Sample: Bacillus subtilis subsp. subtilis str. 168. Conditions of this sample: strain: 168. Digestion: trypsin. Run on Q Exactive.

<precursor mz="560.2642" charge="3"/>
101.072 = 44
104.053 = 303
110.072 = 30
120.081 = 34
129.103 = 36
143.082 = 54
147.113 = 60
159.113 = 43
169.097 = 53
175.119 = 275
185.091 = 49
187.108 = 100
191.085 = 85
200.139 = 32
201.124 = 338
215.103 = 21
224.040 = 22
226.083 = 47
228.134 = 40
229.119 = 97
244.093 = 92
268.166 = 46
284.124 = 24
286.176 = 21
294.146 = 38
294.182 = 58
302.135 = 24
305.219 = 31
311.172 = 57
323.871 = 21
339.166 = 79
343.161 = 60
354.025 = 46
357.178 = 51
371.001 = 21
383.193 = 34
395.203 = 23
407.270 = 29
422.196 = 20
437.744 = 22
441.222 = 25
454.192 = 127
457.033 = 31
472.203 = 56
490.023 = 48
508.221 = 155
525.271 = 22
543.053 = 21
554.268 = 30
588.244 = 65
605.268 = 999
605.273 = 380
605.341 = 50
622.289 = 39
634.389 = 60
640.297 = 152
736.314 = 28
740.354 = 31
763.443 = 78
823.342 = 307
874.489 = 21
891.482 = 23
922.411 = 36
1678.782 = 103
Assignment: ENIDVSVVSMPSMDR, probability 0.99
Formula: C68H115N19O26S2
Calculated mass: 1677.7702 Da
Explained intensity: 59%
Cleavages seen: 9 of 14
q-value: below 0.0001
From protein: Transketolase (tkt, P45694)
Residues: 576-590
Protein's organism: Bacillus subtilis
Neutral mass: 1677.771 Da
Stretches of unproven order: E1-N2, V5-V7, S12-D14
Matched peaks: 605.273 (y5); 201.124 (internal ID-CO); 823.342 (y7); 104.053 (M immonium); 175.119 (y1); 508.221 (y4); 640.297 (b6-H2O); 454.192 (b4-H2O); 1678.782 (prec); 187.108 (internal VS); 229.119 (internal ID); 244.093 (b2); 339.166 (b3-H2O); 588.244 (y5-NH3); 343.161 (internal NID); 472.203 (b4); 169.097 (internal VS-H2O); 357.178 (b3); 185.091 (internal PS); 226.083 (b2-H2O); 268.166 (internal VSV-H2O); 159.113 (internal VS-CO); 228.134 (internal NI); 922.411 (y8); 200.139 (internal NI-CO); 740.354 (b7-NH3); 736.314 (y6); 302.135 (internal DVS); 284.124 (internal DVS-H2O); 215.103 (internal DV); 286.176 (internal VSV)